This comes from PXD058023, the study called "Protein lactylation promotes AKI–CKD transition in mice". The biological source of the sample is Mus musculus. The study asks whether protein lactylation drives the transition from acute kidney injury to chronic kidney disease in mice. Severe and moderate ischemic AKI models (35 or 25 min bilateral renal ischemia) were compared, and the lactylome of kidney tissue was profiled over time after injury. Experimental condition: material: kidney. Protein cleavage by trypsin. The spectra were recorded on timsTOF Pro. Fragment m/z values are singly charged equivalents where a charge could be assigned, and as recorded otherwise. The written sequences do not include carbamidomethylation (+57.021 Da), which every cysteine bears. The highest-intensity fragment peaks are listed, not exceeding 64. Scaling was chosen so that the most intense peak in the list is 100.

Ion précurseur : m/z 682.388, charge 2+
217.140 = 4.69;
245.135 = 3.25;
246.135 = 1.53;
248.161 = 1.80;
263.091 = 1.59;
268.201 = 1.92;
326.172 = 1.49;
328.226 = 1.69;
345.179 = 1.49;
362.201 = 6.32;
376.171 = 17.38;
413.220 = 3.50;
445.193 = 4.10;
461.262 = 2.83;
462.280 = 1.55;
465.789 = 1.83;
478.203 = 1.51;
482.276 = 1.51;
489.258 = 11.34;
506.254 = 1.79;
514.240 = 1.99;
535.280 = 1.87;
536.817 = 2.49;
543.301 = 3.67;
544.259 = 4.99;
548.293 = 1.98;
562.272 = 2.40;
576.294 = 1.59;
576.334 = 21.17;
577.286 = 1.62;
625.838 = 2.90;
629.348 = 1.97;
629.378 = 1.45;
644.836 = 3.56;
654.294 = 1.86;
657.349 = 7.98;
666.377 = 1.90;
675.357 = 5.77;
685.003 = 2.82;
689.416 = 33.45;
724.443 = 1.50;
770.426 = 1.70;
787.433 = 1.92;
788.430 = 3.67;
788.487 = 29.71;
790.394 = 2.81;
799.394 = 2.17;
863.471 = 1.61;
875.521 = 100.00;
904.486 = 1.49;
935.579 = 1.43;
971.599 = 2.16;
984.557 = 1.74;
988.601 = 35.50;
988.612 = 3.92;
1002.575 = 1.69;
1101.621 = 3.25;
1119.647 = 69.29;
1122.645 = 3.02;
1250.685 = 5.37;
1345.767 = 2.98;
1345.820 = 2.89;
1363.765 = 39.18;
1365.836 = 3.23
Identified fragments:
y_2 +TK: 248.161
y_3 +N: 362.201
y_4 +K[+86.0368]: 576.334
y_5 +L: 689.416
y_6 +V: 788.487
y_7 +S: 875.521
y_8 +L: 988.601
y_9 +M: 1119.647
y_10 +M: 1250.685
y_10^2: 625.838
b_2 +IM: 245.135
b_3 +M: 376.171
b_4 +L: 489.258
b_5 +S: 576.294
b_6 +V: 675.357
b_7 +L: 788.430
b_8 +K[+86.0368]: 1002.575
y_3-NH3: 345.179
y_9-H2O: 1101.621
b_6-H2O: 657.349
b_7-H2O: 770.426
b_8-H2O: 984.557
a_2: 217.140
a_4: 461.262
a_5: 548.293
precursor: 1363.765
int. LK[+86.0368]: 328.226
Likeliest peptide: IMMLSVLK[+86.0368]NTK - 90%
Mods: hydroxyisobutyrylation on K8; Molecular formula: C60H110N14O17S2; Protein's organism: Mus musculus